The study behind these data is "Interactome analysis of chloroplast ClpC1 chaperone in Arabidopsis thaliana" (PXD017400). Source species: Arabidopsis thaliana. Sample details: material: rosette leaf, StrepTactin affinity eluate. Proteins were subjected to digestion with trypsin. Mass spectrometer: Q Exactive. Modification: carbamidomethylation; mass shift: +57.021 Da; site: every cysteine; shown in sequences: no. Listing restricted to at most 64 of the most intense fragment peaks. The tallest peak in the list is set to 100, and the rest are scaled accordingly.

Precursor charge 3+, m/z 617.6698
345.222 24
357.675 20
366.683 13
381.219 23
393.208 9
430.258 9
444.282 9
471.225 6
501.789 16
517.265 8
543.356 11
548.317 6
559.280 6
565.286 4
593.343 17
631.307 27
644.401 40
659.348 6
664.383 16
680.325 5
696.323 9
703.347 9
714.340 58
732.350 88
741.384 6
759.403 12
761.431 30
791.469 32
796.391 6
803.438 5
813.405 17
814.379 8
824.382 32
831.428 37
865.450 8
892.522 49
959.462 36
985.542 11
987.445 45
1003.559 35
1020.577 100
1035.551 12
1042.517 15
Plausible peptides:
1) KDVSSNTVQTFTVVTPK - 0.99
Modified residues: none | Chemical formula: C81H135N21O28 | Mass error: +4.9 ppm | Explained intensity: 67% | Cleavages seen: 9 of 16 | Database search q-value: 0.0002 | Order not shown by the fragments: K1-S5, V14-K17
Explained peaks:
345.222 24 ?
357.675 20 b7-H2O²⁺
366.683 13 b7²⁺
381.219 23 ?
393.208 9 ?
430.258 9 ?
444.282 9 y4
471.225 6 ?
501.789 16 y9-H2O²⁺
517.265 8 b5
543.356 11 y5
548.317 6 ?
559.280 6 ?
565.286 4 ?
593.343 17 ?
631.307 27 b6
644.401 40 y6
659.348 6 y12-NH3²⁺
664.383 16 ?
680.325 5 ?
696.323 9 ?
703.347 9 ?
714.340 58 b7-H2O
732.350 88 b7
741.384 6 ?
759.403 12 ?
761.431 30 ?
791.469 32 y7
796.391 6 ?
803.438 5 ?
813.405 17 b8-H2O
814.379 8 b8-NH3
824.382 32 ?
831.428 37 b8
865.450 8 ?
892.522 49 y8
959.462 36 b9
985.542 11 ?
987.445 45 ?
1003.559 35 y9-NH3
1020.577 100 y9
1035.551 12 ?
1042.517 15 b10-H2O